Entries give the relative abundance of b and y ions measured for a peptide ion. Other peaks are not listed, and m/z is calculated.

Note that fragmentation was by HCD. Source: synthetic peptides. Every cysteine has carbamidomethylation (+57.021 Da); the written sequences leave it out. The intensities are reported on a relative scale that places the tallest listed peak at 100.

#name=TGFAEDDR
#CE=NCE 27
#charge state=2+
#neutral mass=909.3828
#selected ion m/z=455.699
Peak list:
[159.076,21] <b2>
[175.119,11] <y1>
[290.146,25] <y2>
[303.130,1] <y5^2+>
[306.145,18] <b3>
[376.664,20] <y6^2+>
[405.173,13] <y3>
[405.175,13] <y7^2+>
[534.215,44] <y4>
[605.253,100] <y5>
[752.321,42] <y6>
[809.342,27] <y7>
$$$$

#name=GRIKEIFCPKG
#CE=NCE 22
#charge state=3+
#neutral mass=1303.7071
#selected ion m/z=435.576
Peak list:
[204.134,3] <y2>
[214.130,6] <b2>
[228.158,6] <b4^2+>
[292.679,42] <b5^2+>
[301.187,38] <y3>
[304.647,20] <y5^2+>
[327.214,12] <b3>
[349.221,86] <b6^2+>
[361.189,12] <y6^2+>
[422.756,21] <b7^2+>
[455.309,37] <b4>
[461.218,45] <y4>
[502.771,46] <b8^2+>
[546.299,5] <y9^2+>
[551.297,36] <b9^2+>
[584.352,31] <b5>
[608.286,100] <y5>
[615.345,5] <b10^2+>
[697.436,11] <b6>
[721.370,33] <y6>
[850.413,9] <y7>
$$$$

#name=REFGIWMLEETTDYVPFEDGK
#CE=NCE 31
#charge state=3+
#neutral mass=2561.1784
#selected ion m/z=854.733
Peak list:
[147.113,11] <y1>
[204.134,13] <y2>
[286.151,1] <b2>
[298.140,2] <y5^2+>
[319.161,13] <y3>
[346.666,3] <y6^2+>
[395.206,3] <b6^2+>
[448.204,8] <y4>
[460.726,4] <b7^2+>
[517.268,3] <b8^2+>
[581.789,2] <b9^2+>
[595.272,7] <y5>
[603.325,21] <b5>
[646.311,5] <b10^2+>
[692.325,100] <y6>
[789.404,31] <b6>
[791.393,17] <y7>
[920.445,36] <b7>
[954.457,12] <y8>
[1033.529,23] <b8>
[1069.484,10] <y9>
[1162.571,20] <b9>
[1170.531,7] <y10>
[1271.579,5] <y11>
[1291.614,11] <b10>
[1608.736,4] <b13>
$$$$

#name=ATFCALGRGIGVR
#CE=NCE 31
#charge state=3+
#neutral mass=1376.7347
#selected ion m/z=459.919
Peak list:
[173.092,9] <b2>
[175.119,11] <y1>
[331.209,2] <y3>
[357.722,9] <y7^2+>
[414.264,11] <y8^2+>
[449.783,41] <y9^2+>
[501.314,3] <y5>
[529.798,83] <y10^2+>
[603.332,100] <y11^2+>
[653.856,15] <y12^2+>
$$$$

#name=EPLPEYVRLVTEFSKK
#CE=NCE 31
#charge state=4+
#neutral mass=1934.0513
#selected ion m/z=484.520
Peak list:
[147.113,8] <y1>
[227.103,8] <b2>
[255.158,1] <y4^2+>
[275.208,1] <y2>
[340.187,1] <b3>
[362.240,3] <y3>
[370.203,1] <y6^2+>
[402.912,1] <y10^3+>
[419.737,1] <y7^2+>
[457.266,2] <y11^3+>
[500.280,1] <y12^3+>
[509.308,5] <y4>
[532.631,100] <y13^3+>
[554.330,2] <y9^2+>
[570.326,3] <y14^3+>
[603.864,3] <y10^2+>
[638.351,3] <y5>
[685.396,22] <y11^2+>
[739.398,4] <y6>
[749.917,18] <y12^2+>
[798.443,5] <y13^2+>
[951.551,1] <y8>
$$$$

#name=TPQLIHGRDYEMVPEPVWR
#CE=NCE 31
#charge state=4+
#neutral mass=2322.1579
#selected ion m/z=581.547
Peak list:
[175.119,6] <y1>
[199.108,21] <b2>
[279.163,20] <y4^2+>
[327.166,3] <b3>
[340.186,1] <b9^3+>
[361.198,8] <y2>
[392.211,26] <y6^2+>
[437.554,6] <b11^3+>
[440.250,8] <b4>
[460.267,7] <y3>
[481.235,3] <b12^3+>
[509.775,5] <b9^2+>
[553.334,5] <b5>
[557.319,94] <y4>
[591.307,7] <b10^2+>
[655.828,100] <b11^2+>
[686.362,9] <y5>
[690.393,3] <b6>
[721.348,66] <b12^2+>
[770.882,17] <b13^2+>
[783.415,69] <y6>
[1018.543,2] <b9>
[1310.649,4] <b11>
$$$$

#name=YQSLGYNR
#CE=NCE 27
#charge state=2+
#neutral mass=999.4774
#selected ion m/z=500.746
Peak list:
[175.119,2] <y1>
[289.162,3] <y2>
[292.129,44] <b2>
[311.669,1] <y5^2+>
[355.185,1] <y6^2+>
[379.161,8] <b3>
[419.214,2] <y7^2+>
[452.225,4] <y3>
[509.247,27] <y4>
[549.267,1] <b5>
[622.331,14] <y5>
[709.363,100] <y6>
[826.373,1] <b7>
[837.421,5] <y7>
$$$$

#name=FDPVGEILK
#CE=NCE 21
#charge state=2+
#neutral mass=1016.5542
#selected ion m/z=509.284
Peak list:
[147.113,1] <y1>
[260.197,1] <y2>
[263.103,20] <b2>
[360.155,1] <b3>
[373.281,1] <y3>
[378.237,100] <y7^2+>
[435.750,3] <y8^2+>
[459.224,1] <b4>
[502.324,1] <y4>
[516.245,1] <b5>
[559.345,4] <y5>
[645.288,1] <b6>
[658.413,2] <y6>
[755.466,30] <y7>
[758.372,1] <b7>
[870.493,2] <y8>
$$$$

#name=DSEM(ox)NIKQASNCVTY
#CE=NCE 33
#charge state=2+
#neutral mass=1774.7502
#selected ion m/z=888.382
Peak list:
[182.081,51] <y1>
[203.066,11] <b2>
[283.129,100] <y2>
[332.109,21] <b3>
[382.197,3] <y3>
[479.144,26] <b4>
[481.716,8] <b8^2+>
[517.235,12] <b9^2+>
[542.228,5] <y4>
[560.751,6] <b10^2+>
[593.187,34] <b5>
[617.772,15] <b11^2+>
[697.787,45] <b12^2+>
[706.271,61] <b6>
[834.366,7] <b7>
[962.425,20] <b8>
[1033.462,24] <b9>
[1070.494,15] <y9>
[1120.494,10] <b10>
[1183.578,3] <y10>
[1234.537,12] <b11>
[1394.568,3] <b12>
$$$$

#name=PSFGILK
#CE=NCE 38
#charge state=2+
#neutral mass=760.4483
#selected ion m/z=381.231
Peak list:
[147.113,94] <y1>
[185.092,39] <b2>
[260.197,100] <y2>
[332.160,10] <b3>
[373.281,9] <y3>
[389.182,60] <b4>
[430.302,27] <y4>
[502.266,4] <b5>
[577.371,15] <y5>
[664.403,32] <y6>
$$$$

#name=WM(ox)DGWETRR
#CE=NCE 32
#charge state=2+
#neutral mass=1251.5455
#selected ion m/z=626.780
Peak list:
[175.119,31] <y1>
[334.122,3] <b2>
[402.709,100] <y6^2+>
[432.268,5] <y3>
[449.149,2] <b3>
[460.223,10] <y7^2+>
[533.740,4] <y8^2+>
[561.310,3] <y4>
[804.411,3] <y6>
[919.438,5] <y7>
[1078.441,3] <b8>
$$$$

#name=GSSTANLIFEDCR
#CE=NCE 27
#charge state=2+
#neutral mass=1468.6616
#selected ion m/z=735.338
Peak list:
[145.061,2] <b2>
[175.119,3] <y1>
[232.093,1] <b3>
[333.140,1] <b4>
[335.150,25] <y2>
[404.178,4] <b5>
[450.177,12] <y3>
[518.221,3] <b6>
[533.753,1] <y8^2+>
[569.271,2] <y9^2+>
[579.219,22] <y4>
[619.795,1] <y10^2+>
[631.305,11] <b7>
[663.311,1] <y11^2+>
[726.288,100] <y5>
[744.389,5] <b8>
[839.372,82] <y6>
[891.457,2] <b9>
[952.456,28] <y7>
[1020.500,1] <b10>
[1066.499,45] <y8>
[1137.536,18] <y9>
[1238.583,4] <y10>
[1325.615,2] <y11>
$$$$

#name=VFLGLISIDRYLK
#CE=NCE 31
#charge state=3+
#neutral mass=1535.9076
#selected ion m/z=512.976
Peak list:
[147.113,11] <y1>
[247.144,32] <b2>
[260.197,3] <y2>
[447.756,5] <y7^2+>
[504.298,14] <y8^2+>
[560.840,8] <y9^2+>
[579.361,11] <y4>
[589.351,62] <y10^2+>
[645.893,100] <y11^2+>
[694.388,7] <y5>
[719.427,41] <y12^2+>
[807.472,8] <y6>
[894.504,39] <y7>
[1007.588,17] <y8>
[1177.694,6] <y10>
$$$$